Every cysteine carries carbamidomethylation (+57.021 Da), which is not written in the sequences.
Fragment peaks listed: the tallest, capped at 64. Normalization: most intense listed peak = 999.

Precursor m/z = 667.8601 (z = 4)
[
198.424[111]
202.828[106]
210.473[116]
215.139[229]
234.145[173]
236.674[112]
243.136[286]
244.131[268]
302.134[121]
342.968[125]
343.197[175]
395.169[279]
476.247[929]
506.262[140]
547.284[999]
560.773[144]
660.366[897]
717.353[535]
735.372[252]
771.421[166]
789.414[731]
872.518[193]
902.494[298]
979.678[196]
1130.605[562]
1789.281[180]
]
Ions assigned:
y6	547.284
y5	476.247
y7	660.366
y8	789.414
y11	1130.605
b8-H2O	717.353
y9	902.494
int(LE)	243.136
b3	244.131
b8	735.372
int(LT)	215.139
b4	343.197
y2	234.145
b5	506.262
int(TAE)	302.134
Peptide call: TAAVYSAAILEYLTAEVLELAGNASK
Estimated confidence: 90%
Alternative assignments: none in contention
Modifications: none; Mass error: +4.0 ppm; Explained intensity: 79%; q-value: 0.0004; Order taken from the database: T1-A3, S6-A8, I9-A15, E16-V17, G22-A24, S25-K26

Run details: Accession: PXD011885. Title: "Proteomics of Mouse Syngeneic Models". Organism of origin: Mus musculus. Recorded for this sample: strain: A20; tumor type: B cell lymphoma; extract: membrane-enriched fraction. Protease for the digest: trypsin. Precursors were fragmented using HCD; instrument: Q Exactive.